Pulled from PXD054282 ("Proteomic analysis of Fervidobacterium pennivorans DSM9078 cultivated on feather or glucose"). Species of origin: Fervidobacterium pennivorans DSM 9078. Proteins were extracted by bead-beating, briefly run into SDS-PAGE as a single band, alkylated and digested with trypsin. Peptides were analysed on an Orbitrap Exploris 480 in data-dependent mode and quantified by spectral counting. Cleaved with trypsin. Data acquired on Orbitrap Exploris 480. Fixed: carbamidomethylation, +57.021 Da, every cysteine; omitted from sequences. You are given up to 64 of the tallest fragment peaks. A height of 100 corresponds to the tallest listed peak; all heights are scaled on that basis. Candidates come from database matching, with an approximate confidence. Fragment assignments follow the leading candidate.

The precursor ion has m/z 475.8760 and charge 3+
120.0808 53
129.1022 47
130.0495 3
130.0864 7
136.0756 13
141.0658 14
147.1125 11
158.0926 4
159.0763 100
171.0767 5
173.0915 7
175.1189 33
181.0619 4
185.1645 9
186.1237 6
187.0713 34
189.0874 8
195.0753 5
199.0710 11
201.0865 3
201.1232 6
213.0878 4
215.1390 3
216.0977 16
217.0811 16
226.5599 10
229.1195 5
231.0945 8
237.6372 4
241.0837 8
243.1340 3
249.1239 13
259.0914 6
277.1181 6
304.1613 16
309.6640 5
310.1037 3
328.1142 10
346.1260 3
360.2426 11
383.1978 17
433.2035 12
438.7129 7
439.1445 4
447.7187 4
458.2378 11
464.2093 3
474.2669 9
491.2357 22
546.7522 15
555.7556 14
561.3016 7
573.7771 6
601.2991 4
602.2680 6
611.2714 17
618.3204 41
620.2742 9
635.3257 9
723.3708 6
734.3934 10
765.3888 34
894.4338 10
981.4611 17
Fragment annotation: 120.0808 [imm. F], 158.0926 [y1-NH3], 159.0763 [a2], 173.0915 [internal AE-CO], 175.1189 [y1], 186.1237 [internal GK], 187.0713 [b2], 189.0874 [internal ES-CO], 199.0710 [internal ES-H2O], 201.0865 [internal AE], 217.0811 [internal ES], 241.0837 [internal EE-H2O], 249.1239 [internal EF-CO], 259.0914 [internal EE], 277.1181 [internal EF], 304.1613 [y2], 309.6640 [y5^2+], 328.1142 [internal EES-H2O], 346.1260 [internal EES], 383.1978 [y6^2+], 433.2035 [y3], 438.7129 [y7-H2O^2+], 447.7187 [y7^2+], 491.2357 [y8^2+], 546.7522 [y9-H2O^2+], 555.7556 [y9^2+], 561.3016 [y4], 601.2991 [y5-NH3], 611.2714 [y10-H2O^2+], 618.3204 [y5], 620.2742 [y10^2+], 765.3888 [y6], 894.4338 [y7], 981.4611 [y8]
Proposed sequence: DAEESEFGKEER
Confidence: 99%
Modified residues: none
Formula: C58H88N16O26
Theoretical neutral mass: 1424.6056 Da
From protein: Leucine--tRNA ligase (leuS, H9U9L7)
Species: Fervidobacterium pennivorans
Precursor neutral mass: 1424.606 Da
Stretches of unproven order: D1-A2